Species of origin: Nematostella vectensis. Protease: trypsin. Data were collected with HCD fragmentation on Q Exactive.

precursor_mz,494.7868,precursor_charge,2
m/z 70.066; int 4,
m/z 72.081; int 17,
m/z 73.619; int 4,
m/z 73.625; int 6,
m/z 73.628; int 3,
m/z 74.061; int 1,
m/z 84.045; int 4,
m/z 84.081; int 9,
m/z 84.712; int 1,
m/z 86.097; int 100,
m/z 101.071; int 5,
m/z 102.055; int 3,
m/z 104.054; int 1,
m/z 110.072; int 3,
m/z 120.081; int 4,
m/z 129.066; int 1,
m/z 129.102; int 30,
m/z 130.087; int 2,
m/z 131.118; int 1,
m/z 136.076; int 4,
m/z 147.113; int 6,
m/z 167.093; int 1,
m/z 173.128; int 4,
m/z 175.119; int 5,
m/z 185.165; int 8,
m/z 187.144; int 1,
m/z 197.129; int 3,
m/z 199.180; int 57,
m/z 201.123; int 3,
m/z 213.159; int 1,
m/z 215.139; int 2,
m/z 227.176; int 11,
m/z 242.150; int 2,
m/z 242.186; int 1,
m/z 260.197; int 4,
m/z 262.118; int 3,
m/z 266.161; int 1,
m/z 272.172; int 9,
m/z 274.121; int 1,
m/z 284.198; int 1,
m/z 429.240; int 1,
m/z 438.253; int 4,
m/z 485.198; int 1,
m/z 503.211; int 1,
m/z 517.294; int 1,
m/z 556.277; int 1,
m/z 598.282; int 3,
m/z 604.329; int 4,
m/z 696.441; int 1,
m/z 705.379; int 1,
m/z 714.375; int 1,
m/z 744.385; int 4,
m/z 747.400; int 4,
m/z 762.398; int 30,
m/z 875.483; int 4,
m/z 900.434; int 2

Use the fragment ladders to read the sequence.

Precursor m/z 494.7868 at 2+ works out to 987.559 Da neutral mass.

y ions, from the C-terminus, starting at water plus a proton (19.018):
y1 147.113: +128.095 = K
y2 260.197: +113.084 = L/I
y? 517.294: +257.097 = perhaps A + W, or C(+57.02) + P, or E + Q (order unknown)
y? 604.329: +87.035 = S
y? 705.379: +101.050 = T
y? 762.398: +57.019 = G
y? 875.483: +113.085 = L/I
From the last y ion to the intact peptide (MH+): 113.08 = L/I

b-ion series, N-terminus onward, starting at 1.007 (a proton):
b2 227.176: +226.169 = perhaps L/I + L/I
b3 284.198: +57.022 = G

What the steps support is LLGTS{257.097}LK; they leave the rest open. Leu and Ile weigh the same, so both are written L.

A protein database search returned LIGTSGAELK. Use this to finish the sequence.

GAE accounts for the 257.097 gap (calc. 257.101).
Its calculated mass is 987.560 Da, and the precursor gives 987.559.

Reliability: firm
Peak labels: 86.097: imm L/I; 199.180: a2+; 129.102: y1-H2O+; 762.398: y8+; 227.176: b2+; 84.081: imm K-NH3; 147.113: y1+; 101.071: GA-CO internal; 744.385: y8-H2O+; 875.483: y9+; 604.329: y6+; 84.045: imm E-H2O; 260.197: y2+; 102.055: imm E; 130.087: y1-NH3+; 129.066: GA internal; 517.294: y5+; 242.186: y2-H2O+; 429.240: y9-H2O++; 74.061: imm T; 284.198: b3+; 705.379: y7+